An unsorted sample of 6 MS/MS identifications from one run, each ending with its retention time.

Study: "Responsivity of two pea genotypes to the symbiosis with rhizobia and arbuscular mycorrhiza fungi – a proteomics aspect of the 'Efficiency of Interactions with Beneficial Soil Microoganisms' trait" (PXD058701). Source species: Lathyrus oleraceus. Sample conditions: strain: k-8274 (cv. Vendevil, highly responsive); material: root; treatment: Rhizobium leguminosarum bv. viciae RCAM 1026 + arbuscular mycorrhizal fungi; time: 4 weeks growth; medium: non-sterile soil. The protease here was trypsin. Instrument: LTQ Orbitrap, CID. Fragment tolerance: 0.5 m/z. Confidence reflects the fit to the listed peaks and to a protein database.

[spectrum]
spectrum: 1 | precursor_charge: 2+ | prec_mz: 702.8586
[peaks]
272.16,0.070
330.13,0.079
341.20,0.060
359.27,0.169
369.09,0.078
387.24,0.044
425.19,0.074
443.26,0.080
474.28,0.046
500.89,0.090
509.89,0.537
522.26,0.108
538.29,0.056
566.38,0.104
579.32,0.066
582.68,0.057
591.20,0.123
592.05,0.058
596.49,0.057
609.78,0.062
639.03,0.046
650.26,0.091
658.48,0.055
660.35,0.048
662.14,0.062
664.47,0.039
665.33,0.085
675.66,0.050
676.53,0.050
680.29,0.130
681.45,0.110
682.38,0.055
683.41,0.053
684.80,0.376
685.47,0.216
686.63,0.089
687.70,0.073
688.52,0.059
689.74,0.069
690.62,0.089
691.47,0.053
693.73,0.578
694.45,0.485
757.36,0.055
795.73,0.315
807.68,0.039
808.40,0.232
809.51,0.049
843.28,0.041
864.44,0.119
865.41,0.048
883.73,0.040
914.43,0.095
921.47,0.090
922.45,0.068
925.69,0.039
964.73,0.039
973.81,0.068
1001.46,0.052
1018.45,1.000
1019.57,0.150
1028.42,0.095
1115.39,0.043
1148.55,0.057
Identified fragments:
272.16  y2
359.27  y3
522.26  y4
650.26  y5
808.40  y7
921.47  y8
1018.45  y9
509.89  y9^2
566.38  y10^2
609.78  y11^2
387.24  b4
341.20  y3-H2O
1001.46  y9-NH3
500.89  y9-H2O^2
369.09  b4-H2O
579.32  b6-H2O
680.29  b7-H2O
1028.42  b10-H2O
693.73  prec-H2O^2
809.51  y7 isotope
1019.57  y9 isotope
Candidates:
#1 EGSLPLTGQYSPR | 99%
RT: 95.9 min

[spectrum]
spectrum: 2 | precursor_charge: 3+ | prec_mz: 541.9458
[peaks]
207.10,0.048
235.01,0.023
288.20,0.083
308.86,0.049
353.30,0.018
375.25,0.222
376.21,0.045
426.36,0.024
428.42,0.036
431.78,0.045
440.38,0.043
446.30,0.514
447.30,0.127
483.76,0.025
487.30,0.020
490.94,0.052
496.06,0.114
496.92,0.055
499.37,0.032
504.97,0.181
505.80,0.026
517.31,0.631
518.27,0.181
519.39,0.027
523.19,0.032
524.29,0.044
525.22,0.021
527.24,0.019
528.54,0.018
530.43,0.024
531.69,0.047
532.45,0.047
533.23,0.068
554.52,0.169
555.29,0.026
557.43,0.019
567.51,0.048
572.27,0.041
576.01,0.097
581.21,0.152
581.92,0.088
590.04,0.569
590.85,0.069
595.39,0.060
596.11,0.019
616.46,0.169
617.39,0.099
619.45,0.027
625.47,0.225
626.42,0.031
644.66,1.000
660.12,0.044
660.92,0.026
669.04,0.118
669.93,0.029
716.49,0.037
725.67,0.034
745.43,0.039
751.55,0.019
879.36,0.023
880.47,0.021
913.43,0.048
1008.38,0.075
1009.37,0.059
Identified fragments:
288.20  y2
375.25  y3
446.30  y4
517.31  y5
745.43  y7
879.36  b8
440.38  b8^2
1008.38  b9
504.97  b9^2
554.52  b10^2
590.04  b11^2
625.47  b12^2
669.04  b13^2
499.37  y5-H2O
496.06  b9-H2O^2 or b9-NH3^2
581.21  b11-H2O^2 or b11-NH3^2
616.46  y6 or b12-H2O^2
447.30  y4 isotope
518.27  y5 isotope
1009.37  b9 isotope
Candidates:
#1 WVHDNVGAEVAASLR | 99%
RT: 97.2 min

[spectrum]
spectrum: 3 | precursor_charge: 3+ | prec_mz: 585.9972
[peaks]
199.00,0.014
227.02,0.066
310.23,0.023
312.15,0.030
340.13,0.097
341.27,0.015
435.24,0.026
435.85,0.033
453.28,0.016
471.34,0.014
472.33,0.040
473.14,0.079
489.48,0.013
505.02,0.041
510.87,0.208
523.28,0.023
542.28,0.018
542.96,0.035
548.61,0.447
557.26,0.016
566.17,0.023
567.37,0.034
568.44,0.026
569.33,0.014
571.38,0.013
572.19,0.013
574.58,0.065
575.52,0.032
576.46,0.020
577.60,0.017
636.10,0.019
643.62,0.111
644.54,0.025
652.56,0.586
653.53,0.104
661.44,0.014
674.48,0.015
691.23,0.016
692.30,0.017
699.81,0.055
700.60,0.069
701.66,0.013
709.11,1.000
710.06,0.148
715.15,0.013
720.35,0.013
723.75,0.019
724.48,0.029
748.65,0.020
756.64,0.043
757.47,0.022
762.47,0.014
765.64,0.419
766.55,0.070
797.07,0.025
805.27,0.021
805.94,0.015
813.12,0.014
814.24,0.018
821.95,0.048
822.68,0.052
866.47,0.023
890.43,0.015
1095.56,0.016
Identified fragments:
310.23  y2
523.28  y4
866.47  y7
652.56  y11^2
709.11  y12^2
765.64  y13^2
510.87  y13^3
821.95  y14^2
227.02  b2
340.13  b3
805.27  b14^2
699.81  y12-H2O^2
312.15  a3
548.61  y9^2 or y14^3
643.62  y11-H2O^2 or y11-NH3^2
Candidates:
#1 [Acetyl]-ALILHATQTNKNVYK | 99%
RT: 97.8 min

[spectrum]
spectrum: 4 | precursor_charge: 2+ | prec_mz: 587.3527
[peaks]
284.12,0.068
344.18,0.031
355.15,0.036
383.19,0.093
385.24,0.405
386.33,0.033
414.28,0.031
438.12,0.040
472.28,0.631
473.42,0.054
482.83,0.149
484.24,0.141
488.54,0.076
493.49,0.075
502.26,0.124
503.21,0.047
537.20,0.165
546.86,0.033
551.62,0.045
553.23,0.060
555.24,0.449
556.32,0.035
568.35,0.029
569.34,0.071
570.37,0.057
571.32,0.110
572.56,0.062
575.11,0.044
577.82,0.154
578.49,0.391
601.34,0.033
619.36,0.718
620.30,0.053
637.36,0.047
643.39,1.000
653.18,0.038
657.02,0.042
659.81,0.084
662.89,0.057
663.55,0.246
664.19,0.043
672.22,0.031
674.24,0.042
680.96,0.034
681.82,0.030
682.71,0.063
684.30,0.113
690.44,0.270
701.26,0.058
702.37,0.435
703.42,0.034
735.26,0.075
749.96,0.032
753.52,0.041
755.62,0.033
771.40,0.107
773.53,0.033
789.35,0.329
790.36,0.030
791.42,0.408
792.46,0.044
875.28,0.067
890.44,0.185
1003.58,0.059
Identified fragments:
385.24  y3
472.28  y4
619.36  y5
690.44  y6
791.42  y7
890.44  y8
1003.58  y9
502.26  y9^2
284.12  b3
383.19  b4
484.24  b5
555.24  b6
702.37  b7
789.35  b8
601.34  y5-H2O
537.20  b6-H2O
684.30  b7-H2O
771.40  b8-H2O
355.15  a4
578.49  prec-H2O^2
386.33  y3 isotope
473.42  y4 isotope
556.32  b6 isotope
620.30  y5 isotope
703.42  b7 isotope
790.36  b8 isotope
792.46  y7 isotope
Candidates:
#1 GIIVTAFSPLR | 99%
RT: 102.7 min

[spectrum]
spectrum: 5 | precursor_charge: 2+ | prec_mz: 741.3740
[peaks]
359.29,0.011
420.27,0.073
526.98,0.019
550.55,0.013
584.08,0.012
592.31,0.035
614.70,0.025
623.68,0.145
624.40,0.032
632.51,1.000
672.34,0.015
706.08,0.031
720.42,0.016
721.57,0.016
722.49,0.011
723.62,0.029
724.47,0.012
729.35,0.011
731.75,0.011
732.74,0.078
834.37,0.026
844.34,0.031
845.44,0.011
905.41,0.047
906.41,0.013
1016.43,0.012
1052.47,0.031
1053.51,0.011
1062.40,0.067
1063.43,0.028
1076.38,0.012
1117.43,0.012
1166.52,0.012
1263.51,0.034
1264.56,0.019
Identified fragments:
420.27  y4
592.31  y6
834.37  y8
905.41  y9
1052.47  y10
1263.51  y12
632.51  y12^2
706.08  y13^2
1062.40  b10
623.68  y12-H2O^2 or y12-NH3^2
906.41  y9 isotope
1053.51  y10 isotope
1063.43  b10 isotope
1264.56  y12 isotope
Candidates:
#1 AFPNFANKGDTATK | 99%
RT: 92.5 min

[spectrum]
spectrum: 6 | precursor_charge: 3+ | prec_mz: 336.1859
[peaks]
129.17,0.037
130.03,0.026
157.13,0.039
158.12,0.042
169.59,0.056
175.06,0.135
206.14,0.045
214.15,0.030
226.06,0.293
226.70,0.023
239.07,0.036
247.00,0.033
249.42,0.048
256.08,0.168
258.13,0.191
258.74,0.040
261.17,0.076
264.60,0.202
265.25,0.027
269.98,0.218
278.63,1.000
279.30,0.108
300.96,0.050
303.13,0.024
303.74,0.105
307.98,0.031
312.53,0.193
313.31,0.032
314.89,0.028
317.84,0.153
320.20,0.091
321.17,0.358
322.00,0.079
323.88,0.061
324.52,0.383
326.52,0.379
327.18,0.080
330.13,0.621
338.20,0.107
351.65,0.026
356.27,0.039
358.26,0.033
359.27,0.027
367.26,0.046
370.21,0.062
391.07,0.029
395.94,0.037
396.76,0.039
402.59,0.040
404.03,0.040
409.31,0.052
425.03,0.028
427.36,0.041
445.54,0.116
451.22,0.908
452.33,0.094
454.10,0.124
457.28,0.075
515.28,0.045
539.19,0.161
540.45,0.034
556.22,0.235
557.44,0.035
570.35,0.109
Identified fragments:
175.06  y1
338.20  y2
451.22  y3
226.06  y3^2
454.10  y7^2
256.08  b2
370.21  b3
556.22  b5
278.63  b5^2
320.20  y2-H2O
239.07  b2-NH3
330.13  prec-H2O^3
452.33  y3 isotope
Candidates:
#1 VRNGELYR | 99%
RT: 60.8 min